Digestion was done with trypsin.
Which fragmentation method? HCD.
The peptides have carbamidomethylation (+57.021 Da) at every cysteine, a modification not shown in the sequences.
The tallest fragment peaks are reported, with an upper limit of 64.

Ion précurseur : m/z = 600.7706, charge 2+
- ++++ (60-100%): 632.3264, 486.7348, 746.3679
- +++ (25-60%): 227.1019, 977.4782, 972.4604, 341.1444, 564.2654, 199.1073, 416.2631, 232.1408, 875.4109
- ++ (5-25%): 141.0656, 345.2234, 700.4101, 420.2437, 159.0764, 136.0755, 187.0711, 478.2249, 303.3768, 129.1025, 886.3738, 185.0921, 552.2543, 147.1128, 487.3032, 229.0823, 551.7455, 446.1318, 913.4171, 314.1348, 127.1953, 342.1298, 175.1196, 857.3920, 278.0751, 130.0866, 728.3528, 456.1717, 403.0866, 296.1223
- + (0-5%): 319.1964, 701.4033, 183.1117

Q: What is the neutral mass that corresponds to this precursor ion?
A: It is 1199.527 Da, since (m/z − 1.00728) × 2 gives that value.

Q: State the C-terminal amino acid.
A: Lysine, symbol K.

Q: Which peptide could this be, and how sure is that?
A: {"[Acetyl]-ADPENPDTTAK": 0.99}

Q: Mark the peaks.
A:
632.3264 y6
486.7348 y9++
746.3679 y7
227.1019 internal PE
972.4604 y9
341.1444 internal PEN
199.1073 internal PE-CO
875.4109 y8
420.2437 y4
478.2249 y9-NH3++
129.1025 y1-H2O
147.1128 y1
229.0823 b2
314.1348 internal PDT
342.1298 internal DPE
857.3920 y8-H2O
130.0866 y1-NH3
728.3528 y7-H2O
456.1717 internal DPEN
296.1223 internal PDT-H2O
319.1964 y3